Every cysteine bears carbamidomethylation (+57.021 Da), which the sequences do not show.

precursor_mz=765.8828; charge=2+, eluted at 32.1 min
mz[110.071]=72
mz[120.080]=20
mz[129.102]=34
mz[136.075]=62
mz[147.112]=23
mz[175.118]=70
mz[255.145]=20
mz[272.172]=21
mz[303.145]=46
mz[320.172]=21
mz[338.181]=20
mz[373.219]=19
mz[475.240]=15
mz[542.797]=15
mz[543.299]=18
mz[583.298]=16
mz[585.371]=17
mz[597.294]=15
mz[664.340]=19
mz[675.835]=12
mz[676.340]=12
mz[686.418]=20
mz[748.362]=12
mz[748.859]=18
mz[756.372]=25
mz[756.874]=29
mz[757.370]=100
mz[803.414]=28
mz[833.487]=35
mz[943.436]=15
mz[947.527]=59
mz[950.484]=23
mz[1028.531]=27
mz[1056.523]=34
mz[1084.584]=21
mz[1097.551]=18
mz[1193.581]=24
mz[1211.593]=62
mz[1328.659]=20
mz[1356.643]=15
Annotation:
y1 175.118
y2 338.181
y3 475.240
y6 803.414
y7 950.484
y8 1097.551
y9 1211.593
b2 320.172
b7 943.436
b8 1056.523
b9 1193.581
b9++ 597.294
b10 1356.643
y10-NH3++ 675.835
b2-NH3 303.145
a8 1028.531
a10 1328.659
p-H2O++ 756.874
p-NH3++ 757.370
H immonium 110.071
F immonium 120.080
Y immonium 136.075
y10-NH3++ isotope 676.340
Top hit: YRNFFSQLHYR (confidence 0.99)
Elemental formula: C72H99N21O17 | Monoisotopic mass: 1529.7528 Da | Error: -1.1 ppm | Explained intensity: 66% | Bonds covered: 8 of 10 | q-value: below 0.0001 | Precursor neutral mass: 1529.751 Da | Residues whose order the peaks leave open: Y1-R2, S6-Q7

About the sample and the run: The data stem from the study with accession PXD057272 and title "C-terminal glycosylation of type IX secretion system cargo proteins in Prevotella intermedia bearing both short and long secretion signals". Origin (species): Prevotella intermedia ATCC 25611 = DSM 20706. Sample details: strain: ATCC 25611; medium: brain-heart infusion and tryptic soy broth with hemin, vitamin K and cysteine; time: 24 h growth. The protein sample was treated with trypsin for digestion. Recorded on Orbitrap Fusion Lumos.